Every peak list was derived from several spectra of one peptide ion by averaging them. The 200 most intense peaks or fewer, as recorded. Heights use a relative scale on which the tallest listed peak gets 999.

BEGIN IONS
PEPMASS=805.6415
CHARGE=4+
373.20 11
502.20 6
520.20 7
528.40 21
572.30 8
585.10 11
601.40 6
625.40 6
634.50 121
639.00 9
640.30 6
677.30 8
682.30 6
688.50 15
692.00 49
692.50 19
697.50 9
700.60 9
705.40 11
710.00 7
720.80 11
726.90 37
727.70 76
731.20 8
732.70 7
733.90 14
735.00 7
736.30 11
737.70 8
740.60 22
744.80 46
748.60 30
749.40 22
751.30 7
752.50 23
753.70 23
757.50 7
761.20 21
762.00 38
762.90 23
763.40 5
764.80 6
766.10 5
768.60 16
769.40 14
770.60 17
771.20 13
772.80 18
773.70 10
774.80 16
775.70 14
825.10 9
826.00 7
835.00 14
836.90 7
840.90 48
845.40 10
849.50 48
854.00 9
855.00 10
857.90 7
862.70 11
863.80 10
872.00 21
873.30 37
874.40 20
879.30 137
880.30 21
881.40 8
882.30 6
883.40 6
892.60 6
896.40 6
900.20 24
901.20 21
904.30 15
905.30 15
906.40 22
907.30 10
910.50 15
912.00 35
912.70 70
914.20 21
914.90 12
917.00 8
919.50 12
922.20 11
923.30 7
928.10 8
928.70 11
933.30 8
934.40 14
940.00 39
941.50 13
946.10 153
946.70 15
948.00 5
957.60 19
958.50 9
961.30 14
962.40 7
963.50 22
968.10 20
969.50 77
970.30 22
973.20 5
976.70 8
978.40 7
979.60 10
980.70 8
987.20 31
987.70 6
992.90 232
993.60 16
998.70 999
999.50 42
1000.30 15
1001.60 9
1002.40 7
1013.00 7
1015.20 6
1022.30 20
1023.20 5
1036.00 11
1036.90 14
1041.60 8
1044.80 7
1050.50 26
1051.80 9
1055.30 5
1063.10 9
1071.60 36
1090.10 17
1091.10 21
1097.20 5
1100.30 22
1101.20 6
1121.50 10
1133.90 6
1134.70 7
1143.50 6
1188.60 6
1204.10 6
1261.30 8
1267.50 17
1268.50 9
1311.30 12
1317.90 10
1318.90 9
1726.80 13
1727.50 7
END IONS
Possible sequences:
1) IISATVDNTIEHVETTLDPDTEWHEPTR (prob. 0.99)
PTMs: none
Theoretical neutral mass: 3218.5368 Da
From protein: Ceramide-binding protein svf1 (svf1, Q09885)
Location: 265-292
Order not shown by the fragments: S3-A4, T5-V6, D7-V13, P19-D20, T21-R28
Identified fragments: 998.70 = y26+++, 992.90 = y26-H2O+++ or y26-NH3+++, 946.10 = y24+++, 879.30 = y22+++, 634.50 = y10++, 692.00 = y11++, 849.50 = y14++, 762.00 = b14++, 748.60 = y12++, 528.40 = y8++, 914.20 = y15++, 968.10 = b18-H2O++

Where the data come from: The sample was taken from Schizosaccharomyces pombe. Fragmentation | CID. Low-resolution MS/MS; allow 0.5 m/z on fragment masses.